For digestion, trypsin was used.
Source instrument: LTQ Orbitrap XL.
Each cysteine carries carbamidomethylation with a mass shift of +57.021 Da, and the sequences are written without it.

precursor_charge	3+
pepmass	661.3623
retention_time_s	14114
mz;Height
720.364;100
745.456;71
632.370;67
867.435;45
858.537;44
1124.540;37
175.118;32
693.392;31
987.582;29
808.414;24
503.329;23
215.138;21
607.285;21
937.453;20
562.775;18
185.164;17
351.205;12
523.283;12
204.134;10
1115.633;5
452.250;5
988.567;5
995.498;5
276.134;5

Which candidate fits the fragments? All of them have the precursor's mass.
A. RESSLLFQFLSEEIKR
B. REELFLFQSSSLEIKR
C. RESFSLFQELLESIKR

C - RESFSLFQELLESIKR.

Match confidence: 0.99
Peak labels: y1 +R at 175.118, y4 +SIK at 503.329, y5 +E at 632.370, y6 +L at 745.456, y7 +L at 858.537, y8 +E at 987.582, y9 +Q at 1115.633, b5 at 607.285, b6 +L at 720.364, b7 +F at 867.435, b8 +Q at 995.498, b9 +E at 1124.540, b9(2+) at 562.775, internal FQ at 276.134